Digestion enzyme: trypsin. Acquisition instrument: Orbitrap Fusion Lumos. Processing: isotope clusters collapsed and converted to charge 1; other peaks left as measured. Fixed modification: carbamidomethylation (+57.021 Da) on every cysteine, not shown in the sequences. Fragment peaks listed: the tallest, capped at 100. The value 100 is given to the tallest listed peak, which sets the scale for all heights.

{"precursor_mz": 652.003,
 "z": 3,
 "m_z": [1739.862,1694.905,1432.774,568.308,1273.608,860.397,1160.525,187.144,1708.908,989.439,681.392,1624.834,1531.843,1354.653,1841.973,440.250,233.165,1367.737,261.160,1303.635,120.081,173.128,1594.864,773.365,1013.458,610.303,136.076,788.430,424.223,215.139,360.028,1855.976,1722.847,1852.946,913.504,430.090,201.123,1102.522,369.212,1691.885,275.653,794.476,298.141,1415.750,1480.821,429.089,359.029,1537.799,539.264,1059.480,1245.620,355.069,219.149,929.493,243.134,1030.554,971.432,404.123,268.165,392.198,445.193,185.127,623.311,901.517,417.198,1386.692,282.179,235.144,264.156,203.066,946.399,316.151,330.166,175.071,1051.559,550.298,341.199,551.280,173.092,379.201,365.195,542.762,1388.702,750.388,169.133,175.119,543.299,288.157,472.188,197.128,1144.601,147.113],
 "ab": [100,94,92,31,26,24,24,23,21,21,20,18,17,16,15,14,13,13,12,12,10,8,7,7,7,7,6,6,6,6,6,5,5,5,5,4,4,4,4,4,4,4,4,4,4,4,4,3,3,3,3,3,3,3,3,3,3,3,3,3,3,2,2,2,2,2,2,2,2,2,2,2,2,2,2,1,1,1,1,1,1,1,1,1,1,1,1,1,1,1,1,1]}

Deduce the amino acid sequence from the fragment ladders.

The neutral mass is 1952.987 Da for the 3+ precursor at m/z 652.003.

Reading from the C-terminal end, the y series starts at water plus a proton (19.018):
y1 185.127: +166.109 = R(+10.01)
y2 282.179: +97.052 = P
y3 369.212: +87.033 = S
y4 440.250: +71.038 = A
y5 568.308: +128.058 = Q
y6 681.392: +113.084 = L/I
y7 794.476: +113.084 = L/I
y 1537.799: +743.323 = a gap, left open
y 1624.834: +87.035 = S
y 1739.862: +115.028 = D
y 1852.946: +113.084 = L/I
Last y ion to MH+: 101.05 = T

Take a proton (1.007) as the start and read the b series from the N-terminus:
b2 215.139: +214.132 = a mass that would fit L/I + T
b3 330.166: +115.027 = D
b4 417.198: +87.032 = S
b 1013.458: +596.260 = a gap, left open
b 1160.525: +147.067 = F
b 1273.608: +113.083 = L/I
b 1386.692: +113.084 = L/I

That gives TLDS[596.260 Da]FLLQASPR(+10); these steps do not settle the rest. L is written for L/I.

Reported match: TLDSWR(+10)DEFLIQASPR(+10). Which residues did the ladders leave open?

596.260 Da is WR(+10)DE, whose residues add up to 596.258.
Its calculated mass is 1952.986 Da, and the precursor gives 1952.987.

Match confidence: very high, 99%
Ions assigned:
1739.862  y14
568.308  y5
1273.608  b10
1160.525  b9
187.144  a2
681.392  y6
1624.834  y13
440.250  y4
120.081  Imm-F
1013.458  b8
215.139  b2
1722.847  y14-NH3
1852.946  y15
369.212  y3
275.653  y5-H2O++
794.476  y7
298.141  int(LDS-H2O)
1537.799  y12
1245.620  a10
185.127  y1
417.198  b4
1386.692  b11
282.179  y2
316.151  int(LDS)
330.166  b3
550.298  y5-H2O
341.199  y6++
551.280  y5-NH3
197.128  b2-H2O